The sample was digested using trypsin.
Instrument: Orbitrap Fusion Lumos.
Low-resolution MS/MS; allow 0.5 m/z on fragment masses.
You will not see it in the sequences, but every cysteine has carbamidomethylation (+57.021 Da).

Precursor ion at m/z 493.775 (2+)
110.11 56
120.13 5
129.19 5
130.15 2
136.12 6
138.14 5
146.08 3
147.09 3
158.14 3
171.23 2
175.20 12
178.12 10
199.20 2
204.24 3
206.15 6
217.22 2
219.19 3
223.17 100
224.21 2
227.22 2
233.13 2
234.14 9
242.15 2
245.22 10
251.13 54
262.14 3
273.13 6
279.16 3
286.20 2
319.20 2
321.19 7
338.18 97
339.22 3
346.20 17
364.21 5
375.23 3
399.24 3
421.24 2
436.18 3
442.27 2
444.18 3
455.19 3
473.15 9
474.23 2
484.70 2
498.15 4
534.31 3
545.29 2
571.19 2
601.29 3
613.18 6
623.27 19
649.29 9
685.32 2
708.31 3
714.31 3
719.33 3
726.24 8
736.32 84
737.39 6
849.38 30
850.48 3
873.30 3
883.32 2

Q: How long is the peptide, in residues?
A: Residue count: 8.

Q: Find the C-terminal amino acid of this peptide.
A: R (arginine).

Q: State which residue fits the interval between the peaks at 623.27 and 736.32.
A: The spacing of 113.05 matches leucine or isoleucine (L/I), whose residue mass is 113.08.

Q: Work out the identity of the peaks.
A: 175.20 y1, 338.18 y2, 623.27 y5, 736.32 y6, 849.38 y7, 251.13 b2, 364.21 b3, 421.24 b4, 534.31 b5, 649.29 b6, 158.14 y1-NH3, 321.19 y2-NH3, 436.18 y3-NH3, 719.33 y6-NH3, 233.13 b2-H2O, 234.14 b2-NH3, 346.20 b3-H2O, 223.17 a2, 136.12 imm. Y, 737.39 y6 M+1, 850.48 y7 M+1

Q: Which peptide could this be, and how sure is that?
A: HILGLDYR 99%

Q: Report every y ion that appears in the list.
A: y1, y2, y5, y6 and y7.

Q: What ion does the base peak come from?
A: The peak at m/z 223.17 is assigned to a2, which represents the first 2 residues (HI), charge 1+, minus CO.

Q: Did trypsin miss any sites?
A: Count: 0.